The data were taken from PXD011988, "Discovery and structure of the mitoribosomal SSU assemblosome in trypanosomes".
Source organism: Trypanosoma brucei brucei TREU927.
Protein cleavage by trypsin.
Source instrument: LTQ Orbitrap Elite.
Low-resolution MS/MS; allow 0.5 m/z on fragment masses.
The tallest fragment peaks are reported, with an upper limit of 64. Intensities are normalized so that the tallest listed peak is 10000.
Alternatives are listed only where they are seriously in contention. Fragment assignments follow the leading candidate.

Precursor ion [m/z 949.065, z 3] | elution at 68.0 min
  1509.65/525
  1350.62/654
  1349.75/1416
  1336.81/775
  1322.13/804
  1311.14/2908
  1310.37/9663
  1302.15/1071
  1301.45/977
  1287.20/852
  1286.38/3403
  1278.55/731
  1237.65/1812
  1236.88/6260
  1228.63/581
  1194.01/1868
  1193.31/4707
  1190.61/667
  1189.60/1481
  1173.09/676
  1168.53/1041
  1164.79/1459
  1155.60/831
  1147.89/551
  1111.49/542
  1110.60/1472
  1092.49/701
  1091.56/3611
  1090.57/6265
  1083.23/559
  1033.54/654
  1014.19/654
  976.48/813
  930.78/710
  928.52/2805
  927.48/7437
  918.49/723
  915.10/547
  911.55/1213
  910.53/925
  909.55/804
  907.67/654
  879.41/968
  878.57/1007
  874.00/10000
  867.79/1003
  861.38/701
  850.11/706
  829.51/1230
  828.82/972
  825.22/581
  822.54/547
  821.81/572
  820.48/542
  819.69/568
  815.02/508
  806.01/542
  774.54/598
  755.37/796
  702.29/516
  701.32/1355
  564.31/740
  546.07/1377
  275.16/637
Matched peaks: 275.16 = y3, 546.07 = y10 2+, 564.31 = y6, 701.32 = y7, 702.29 = y7 isotope, 755.37 = b13 2+, 828.82 = b14 2+, 850.11 = y15 2+, 874.00 = y23 3+, 878.57 = b15 2+, 907.67 = y16 2+, 909.55 = y9-H2O, 910.53 = y9-NH3, 911.55 = y24 3+, 927.48 = y9, 928.52 = y9 isotope, 1033.54 = y18 2+, 1090.57 = y10, 1091.56 = y10 isotope, 1155.60 = y20-H2O 2+, 1164.79 = y20 2+, 1189.60 = y11, 1190.61 = y11 isotope, 1193.31 = y21 2+, 1228.63 = b21 2+, 1236.88 = y22 2+, 1278.55 = b11, 1286.38 = b22 2+, 1310.37 = y23 2+, 1336.81 = y12, 1509.65 = b13
Peptide matches:
#1 LLFSGFDDDDMAC(cam)FVYPEHSSDAGK with a sodium ion in place of a proton (+21.982 Da); the site is not settled [90%]
From protein: Translation elongation factor KOW-like domain-containing protein (Tb03.30P12.340, Q57ZD8); Protein positions: 102-126; Organism: Trypanosoma brucei